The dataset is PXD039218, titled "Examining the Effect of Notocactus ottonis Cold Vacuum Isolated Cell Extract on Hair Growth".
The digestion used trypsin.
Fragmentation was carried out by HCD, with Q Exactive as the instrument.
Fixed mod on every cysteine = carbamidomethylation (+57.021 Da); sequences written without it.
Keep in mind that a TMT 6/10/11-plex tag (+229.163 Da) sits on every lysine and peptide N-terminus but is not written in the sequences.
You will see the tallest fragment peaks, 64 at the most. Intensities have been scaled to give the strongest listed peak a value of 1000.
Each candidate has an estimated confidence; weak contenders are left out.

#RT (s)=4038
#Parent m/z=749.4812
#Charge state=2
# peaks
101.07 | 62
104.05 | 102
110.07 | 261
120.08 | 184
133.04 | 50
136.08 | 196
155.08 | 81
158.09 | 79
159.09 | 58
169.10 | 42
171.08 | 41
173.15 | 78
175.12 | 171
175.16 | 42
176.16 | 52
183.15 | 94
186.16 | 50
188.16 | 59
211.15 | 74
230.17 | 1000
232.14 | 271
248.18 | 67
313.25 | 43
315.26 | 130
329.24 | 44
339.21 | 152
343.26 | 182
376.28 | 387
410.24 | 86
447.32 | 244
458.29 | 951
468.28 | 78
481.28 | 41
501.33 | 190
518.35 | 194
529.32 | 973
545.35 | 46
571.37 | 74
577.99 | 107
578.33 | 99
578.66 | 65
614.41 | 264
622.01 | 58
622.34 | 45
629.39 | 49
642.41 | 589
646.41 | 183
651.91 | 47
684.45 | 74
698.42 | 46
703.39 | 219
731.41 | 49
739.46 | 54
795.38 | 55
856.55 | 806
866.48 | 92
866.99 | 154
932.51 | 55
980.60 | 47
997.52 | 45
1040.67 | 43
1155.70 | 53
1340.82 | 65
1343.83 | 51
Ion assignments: y1+ 376.28; y2+ 447.32; y3+ 518.35; y4+ 646.41; y6+ 856.55; y8+ 1040.67; y9+ 1155.70; b1+ 343.26; b2+ 458.29; b3+ 529.32; b4+ 642.41; b5+ 739.46; b7+ 980.60; y4-NH3+ 629.39; a1+ 315.26; a3+ 501.33; a4+ 614.41; int IP-CO 183.15; int IP 211.15; int PIQ 339.21; int PIQA 410.24; int PIQAA 481.28; imm Q 101.07; whole tag 230.17
What it could be:
  LDAIPIQAAK | 0.99
Molecular formula: C63[13C]8H122N14[15N]2O18
Calculated mass: 1496.9332 Da
Explained intensity: 66%
Backbone bonds with an ion: 9 of 9
Protein: Nebulin (Neb, A0A571BF58)
Protein positions: 4712-4721
Precursor neutral mass: 1496.948 Da